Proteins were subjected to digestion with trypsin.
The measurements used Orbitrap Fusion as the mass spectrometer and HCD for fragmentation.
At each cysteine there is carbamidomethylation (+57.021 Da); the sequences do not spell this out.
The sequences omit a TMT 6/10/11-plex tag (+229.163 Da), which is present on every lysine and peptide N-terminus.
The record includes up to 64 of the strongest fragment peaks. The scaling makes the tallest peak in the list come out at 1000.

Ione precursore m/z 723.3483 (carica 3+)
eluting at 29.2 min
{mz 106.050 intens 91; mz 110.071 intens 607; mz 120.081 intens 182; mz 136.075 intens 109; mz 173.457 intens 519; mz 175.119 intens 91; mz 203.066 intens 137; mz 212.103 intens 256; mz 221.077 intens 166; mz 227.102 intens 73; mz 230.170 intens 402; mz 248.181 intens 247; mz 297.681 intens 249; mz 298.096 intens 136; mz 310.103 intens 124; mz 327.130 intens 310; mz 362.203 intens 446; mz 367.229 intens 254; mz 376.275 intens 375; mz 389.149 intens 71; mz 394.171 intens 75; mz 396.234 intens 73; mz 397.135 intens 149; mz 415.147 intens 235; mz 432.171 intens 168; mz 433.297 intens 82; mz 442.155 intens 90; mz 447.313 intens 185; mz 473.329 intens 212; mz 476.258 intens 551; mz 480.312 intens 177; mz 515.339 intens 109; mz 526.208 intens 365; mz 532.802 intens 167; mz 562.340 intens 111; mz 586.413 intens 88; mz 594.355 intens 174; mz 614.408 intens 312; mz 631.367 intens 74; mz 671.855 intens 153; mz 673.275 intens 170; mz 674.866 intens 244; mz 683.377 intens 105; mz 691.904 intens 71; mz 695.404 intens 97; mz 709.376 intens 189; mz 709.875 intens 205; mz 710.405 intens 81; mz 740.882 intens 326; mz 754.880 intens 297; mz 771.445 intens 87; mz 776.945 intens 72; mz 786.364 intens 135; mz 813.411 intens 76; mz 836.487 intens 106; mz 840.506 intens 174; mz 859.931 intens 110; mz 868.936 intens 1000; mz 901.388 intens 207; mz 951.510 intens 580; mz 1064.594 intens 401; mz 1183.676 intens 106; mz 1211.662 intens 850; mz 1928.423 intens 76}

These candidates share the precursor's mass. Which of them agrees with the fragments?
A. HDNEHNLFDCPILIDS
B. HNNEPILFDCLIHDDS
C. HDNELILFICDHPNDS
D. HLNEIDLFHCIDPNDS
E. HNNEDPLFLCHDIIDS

(D)

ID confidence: 0.99
Identified fragments: {"b12++": 868.936, "b8": 1211.662, "immonium H": 110.071, "b6": 951.510, "b6++": 476.258, "b4++": 362.203, "cleaved tag": 230.170, "b7": 1064.594, "int. HCID": 526.208, "int. DPN": 327.130, "b10++": 754.880, "int. PN": 212.103, "b1": 367.229, "b3++": 297.681, "b9++": 674.866, "y4-NH3": 415.147, "immonium F": 120.081, "b2": 480.312, "b3": 594.355, "y4": 432.171, "b7++": 532.802, "y2": 221.077, "y2-H2O": 203.066, "int. HC": 298.096, "b12-H2O++": 859.931, "b5": 836.487, "y1": 106.050, "int. DPND": 442.155, "int. CID": 389.149}